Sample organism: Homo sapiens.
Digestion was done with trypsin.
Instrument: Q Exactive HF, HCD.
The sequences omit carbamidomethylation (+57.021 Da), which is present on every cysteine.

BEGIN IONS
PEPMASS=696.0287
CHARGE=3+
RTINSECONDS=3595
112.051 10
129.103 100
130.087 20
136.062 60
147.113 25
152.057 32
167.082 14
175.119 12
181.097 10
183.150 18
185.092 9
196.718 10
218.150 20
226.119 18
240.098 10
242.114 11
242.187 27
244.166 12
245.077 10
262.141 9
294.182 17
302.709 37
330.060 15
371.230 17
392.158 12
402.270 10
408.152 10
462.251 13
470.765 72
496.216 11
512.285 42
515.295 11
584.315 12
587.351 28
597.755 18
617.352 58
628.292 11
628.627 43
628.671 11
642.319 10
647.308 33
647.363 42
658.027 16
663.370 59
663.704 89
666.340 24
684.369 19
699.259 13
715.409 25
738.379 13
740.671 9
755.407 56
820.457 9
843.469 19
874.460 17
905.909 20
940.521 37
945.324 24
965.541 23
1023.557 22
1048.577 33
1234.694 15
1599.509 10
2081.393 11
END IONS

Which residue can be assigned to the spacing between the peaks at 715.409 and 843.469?
Observed 128.060, residue mass 128.059, matched to glutamine (Q).

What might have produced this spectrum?
LKEQGQAPIT(+79.97)PQQGQALAK (confidence 99%)

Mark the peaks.
y1-H2O = 129.103, y1-NH3 = 130.087, y1 = 147.113, y2 = 218.150, internal PQ = 226.119, b2 = 242.187, y6 2+ = 294.182, b3 = 371.230, internal PIT(+79.97) = 392.158, y4 = 402.270, y9-NH3 2+ = 462.251, y9 2+ = 470.765, y10-H3PO4 2+ = 512.285, y6 = 587.351, y12-H3PO4 2+ = 617.352, parent-H3PO4 3+ = 663.370, parent-H3PO4 3+ iso1 = 663.704, y12 2+ = 666.340, b6 = 684.369, y7 = 715.409, b7-NH3 = 738.379, b7 = 755.407, y8 = 843.469, y9 = 940.521, b9 = 965.541, y10-H3PO4 = 1023.557, b10-H3PO4 = 1048.577

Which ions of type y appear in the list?
y1, y2, y4, y6, y7, y8, y9 and y12.

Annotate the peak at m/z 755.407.
That's b7 at m/z 755.407, in other words the first 7 residues (LKEQGQA), charge 1+.

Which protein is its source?
Rho-related GTP-binding protein RhoG (RHOG, P84095), residues 129 to 147.